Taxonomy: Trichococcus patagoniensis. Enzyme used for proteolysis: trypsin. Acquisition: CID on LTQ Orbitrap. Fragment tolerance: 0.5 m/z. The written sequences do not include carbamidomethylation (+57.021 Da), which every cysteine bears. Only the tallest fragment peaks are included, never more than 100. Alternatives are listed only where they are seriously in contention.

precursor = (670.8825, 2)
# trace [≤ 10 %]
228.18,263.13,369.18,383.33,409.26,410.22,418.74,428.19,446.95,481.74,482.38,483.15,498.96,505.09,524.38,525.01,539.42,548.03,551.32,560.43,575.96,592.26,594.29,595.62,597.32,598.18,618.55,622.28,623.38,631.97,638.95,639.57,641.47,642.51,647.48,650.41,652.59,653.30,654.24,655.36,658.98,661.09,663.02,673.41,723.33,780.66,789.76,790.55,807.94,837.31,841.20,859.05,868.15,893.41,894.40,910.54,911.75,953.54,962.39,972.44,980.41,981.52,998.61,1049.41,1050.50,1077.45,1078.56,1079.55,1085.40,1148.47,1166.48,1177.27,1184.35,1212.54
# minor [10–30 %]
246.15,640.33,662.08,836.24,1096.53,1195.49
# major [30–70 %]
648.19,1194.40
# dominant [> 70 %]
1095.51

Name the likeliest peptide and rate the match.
{"RVLLS(fo)APAGSDVK": 0.85}

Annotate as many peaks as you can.
246.15 = y_2+ | 369.18 = b_3+ | 482.38 = b_4+ | 505.09 = y_5+ | 597.32 = b_5+ | 598.18 = b_5+ isotope | 640.33 = a_6+ | 655.36 = y_7-H2O+ | 662.08 = precursor-H2O++ | 673.41 = y_7+ | 836.24 = b_8+ | 837.31 = b_8+ isotope | 893.41 = b_9+ | 894.40 = b_9+ isotope | 972.44 = y_10+ | 980.41 = b_10+ | 981.52 = b_10+ isotope | 1078.56 = b_11-NH3+ | 1079.55 = b_11-NH3+ isotope | 1085.40 = y_11+ | 1095.51 = b_11+ | 1096.53 = b_11+ isotope | 1194.40 = b_12+ | 1195.49 = b_12+ isotope

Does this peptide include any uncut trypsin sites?
1 missed: after R1.

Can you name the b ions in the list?
b3, b4, b5, b8, b9, b10, b11 and b12.